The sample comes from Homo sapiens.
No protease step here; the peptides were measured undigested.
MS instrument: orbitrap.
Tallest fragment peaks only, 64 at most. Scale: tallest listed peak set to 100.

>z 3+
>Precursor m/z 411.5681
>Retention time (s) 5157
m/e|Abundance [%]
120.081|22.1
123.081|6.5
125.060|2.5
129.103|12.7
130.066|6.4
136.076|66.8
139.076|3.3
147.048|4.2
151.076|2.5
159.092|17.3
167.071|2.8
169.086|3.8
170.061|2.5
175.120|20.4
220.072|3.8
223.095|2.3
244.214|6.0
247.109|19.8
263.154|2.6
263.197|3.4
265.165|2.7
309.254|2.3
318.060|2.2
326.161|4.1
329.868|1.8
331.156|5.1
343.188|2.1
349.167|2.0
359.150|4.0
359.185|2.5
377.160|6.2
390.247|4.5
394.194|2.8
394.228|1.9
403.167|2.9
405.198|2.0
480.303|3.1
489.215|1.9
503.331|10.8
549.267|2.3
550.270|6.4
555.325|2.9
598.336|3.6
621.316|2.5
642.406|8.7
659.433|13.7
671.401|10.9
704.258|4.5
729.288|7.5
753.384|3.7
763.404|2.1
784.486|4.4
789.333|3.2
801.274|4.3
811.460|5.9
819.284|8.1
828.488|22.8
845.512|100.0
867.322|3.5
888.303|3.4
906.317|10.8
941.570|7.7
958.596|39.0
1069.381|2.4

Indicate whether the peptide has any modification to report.
Yes, it is modified: cyclisation to pyroglutamate on the N-terminus.

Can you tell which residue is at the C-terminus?
Arginine, written R.

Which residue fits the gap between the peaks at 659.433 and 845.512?
Between the peaks lies a gap of 186.079, matching tryptophan (W), for which the residue mass is 186.079.

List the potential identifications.
[Gln->pyro-Glu]-QYIWRLSKR (prob. 0.99)

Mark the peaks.
136.076 = immonium Y; 159.092 = immonium W; 175.120 = y1; 247.109 = a2; 343.188 = int WR; 390.247 = y3; 503.331 = y4; 642.406 = y5-NH3; 659.433 = y5; 828.488 = y6-NH3; 845.512 = y6; 941.570 = y7-NH3; 958.596 = y7

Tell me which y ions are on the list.
y1, y3, y4, y5, y6 and y7.

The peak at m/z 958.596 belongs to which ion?
m/z 958.596 corresponds to y7, i.e. the last 7 residues (IWRLSKR), charge 1+.